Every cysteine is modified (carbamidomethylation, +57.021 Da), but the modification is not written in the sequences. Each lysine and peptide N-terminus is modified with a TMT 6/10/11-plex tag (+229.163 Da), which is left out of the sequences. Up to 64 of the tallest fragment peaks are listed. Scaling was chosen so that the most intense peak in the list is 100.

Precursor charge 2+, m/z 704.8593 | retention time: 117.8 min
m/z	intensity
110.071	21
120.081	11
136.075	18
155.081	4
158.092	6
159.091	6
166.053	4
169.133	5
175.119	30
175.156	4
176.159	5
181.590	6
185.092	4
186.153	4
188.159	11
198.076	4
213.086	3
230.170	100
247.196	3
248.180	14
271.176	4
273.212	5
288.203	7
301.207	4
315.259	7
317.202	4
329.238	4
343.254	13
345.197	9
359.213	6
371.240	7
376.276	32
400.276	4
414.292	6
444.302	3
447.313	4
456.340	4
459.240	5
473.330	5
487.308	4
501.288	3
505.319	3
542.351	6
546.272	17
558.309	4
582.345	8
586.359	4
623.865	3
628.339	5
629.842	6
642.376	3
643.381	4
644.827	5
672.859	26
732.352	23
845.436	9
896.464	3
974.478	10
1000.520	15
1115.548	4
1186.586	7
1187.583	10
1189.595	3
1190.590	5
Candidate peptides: {"DSNWIEM(+15.99)IR": "98%"}
Calculated monoisotopic mass: 1407.7019 Da
Cleavages seen: 7 of 8
Protein match: Testis-expressed protein 10 (TEX10, A0A5G2R3S9)
Species: Sus scrofa
Neutral mass: 1407.704 Da
Assigned peaks: 230.17 cleaved tag, 175.12 y1, 672.86 precursor-CH4SO 2+, 732.35 b4, 546.27 b3, 1000.52 y8-CH4SO, 974.48 b6, 345.20 b1, 845.44 b5, 288.20 y2, 371.24 y3-CH4SO, 158.09 y1-NH3, 159.09 imm(W), 271.18 y2-NH3, 317.20 a1

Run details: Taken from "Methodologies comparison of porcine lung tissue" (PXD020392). The sample comes from Sus scrofa domesticus. Sample conditions: material: lung tissue; tmt mix: control and hydrogen sulfide inhalation lung samples; fraction: fraction 4. Protein cleavage by trypsin. Peptides were fragmented with HCD and the spectra were recorded on Orbitrap Fusion Lumos.